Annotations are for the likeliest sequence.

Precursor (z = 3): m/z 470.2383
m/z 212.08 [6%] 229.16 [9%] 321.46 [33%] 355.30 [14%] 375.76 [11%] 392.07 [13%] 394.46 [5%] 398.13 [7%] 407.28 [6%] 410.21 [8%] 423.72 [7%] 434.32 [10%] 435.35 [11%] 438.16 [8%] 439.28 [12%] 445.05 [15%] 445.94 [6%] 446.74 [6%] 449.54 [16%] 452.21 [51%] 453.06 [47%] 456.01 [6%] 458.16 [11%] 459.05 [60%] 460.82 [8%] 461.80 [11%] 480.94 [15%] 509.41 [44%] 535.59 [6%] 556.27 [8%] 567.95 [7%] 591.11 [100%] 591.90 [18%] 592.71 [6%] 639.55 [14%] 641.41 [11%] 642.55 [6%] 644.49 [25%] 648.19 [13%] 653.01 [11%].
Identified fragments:
641.41 y5
509.41 y9^2+
591.11 y10^2+ +Y
648.19 y11^2+ +N
229.16 b2 +NN
392.07 b3 +Y
212.08 b2-NH3
375.76 b7-H2O^2+
480.94 y8^2+ or b9-H2O^2+
642.55 y5 isotope
ID: NNYGATFPIFHK (confidence 99%)
Calculated monoisotopic mass: 1407.6935 Da | Precursor mass error: -0.3 ppm | Explained intensity: 34% | Bond coverage: 4 of 11 | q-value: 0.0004 | Neutral mass: 1407.693 Da

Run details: The sample analysed here came from Canis lupus familiaris. Conditions of this sample: treatment: GST-galectin 8 pull-down; extract: apical biotinylation and two-step affinity purification. Enzyme used for proteolysis: trypsin. Spectra from LTQ Orbitrap Elite, fragmentation method CID. MS2 resolution: low (0.5 m/z tolerance).